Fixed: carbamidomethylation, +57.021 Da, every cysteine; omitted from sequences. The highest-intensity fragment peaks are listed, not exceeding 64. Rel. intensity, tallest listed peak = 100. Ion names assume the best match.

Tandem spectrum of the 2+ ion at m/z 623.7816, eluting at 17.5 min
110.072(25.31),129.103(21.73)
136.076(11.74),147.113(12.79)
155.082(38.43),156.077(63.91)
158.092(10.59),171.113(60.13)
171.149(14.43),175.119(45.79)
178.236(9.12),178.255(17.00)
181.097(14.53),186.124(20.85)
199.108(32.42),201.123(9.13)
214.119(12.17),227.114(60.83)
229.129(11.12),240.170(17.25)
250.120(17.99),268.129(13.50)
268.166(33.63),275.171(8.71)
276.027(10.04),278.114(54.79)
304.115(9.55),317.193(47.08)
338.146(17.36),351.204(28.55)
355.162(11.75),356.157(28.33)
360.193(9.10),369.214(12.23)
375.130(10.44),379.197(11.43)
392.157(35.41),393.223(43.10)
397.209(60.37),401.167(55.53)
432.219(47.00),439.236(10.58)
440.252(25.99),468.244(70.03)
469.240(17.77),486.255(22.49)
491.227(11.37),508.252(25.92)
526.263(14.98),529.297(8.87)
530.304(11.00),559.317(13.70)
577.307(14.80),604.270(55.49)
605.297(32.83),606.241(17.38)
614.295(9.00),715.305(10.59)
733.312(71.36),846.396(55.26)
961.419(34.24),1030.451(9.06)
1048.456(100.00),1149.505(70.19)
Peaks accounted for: 158.092 -> y1-17; 171.113 -> a2; 175.119 -> y1; 181.097 -> b2-18; 199.108 -> b2; 229.129 -> y2-17; 268.129 -> b3-18; 304.115 -> internal-TSD; 317.193 -> y3; 401.167 -> b4; 432.219 -> y4; 604.270 -> y6; 715.305 -> y7-18; 733.312 -> y7; 846.396 -> y8; 961.419 -> y9; 1030.451 -> y10-18; 1048.456 -> y10; 1149.505 -> y11
Proposed peptides:
- PTSDIEGDDAAR (very strong)
Theoretical neutral mass: 1245.5473 Da
Precursor error: +1.1 ppm
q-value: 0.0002
Neutral mass: 1245.549 Da

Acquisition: Sampled organism(s): Moorella thermoacetica ATCC 39073. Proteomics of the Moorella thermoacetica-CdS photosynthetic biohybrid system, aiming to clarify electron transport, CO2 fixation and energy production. Sample details: strain: ATCC 39073. For digestion, trypsin was used. Instrument: Orbitrap Fusion Lumos, HCD.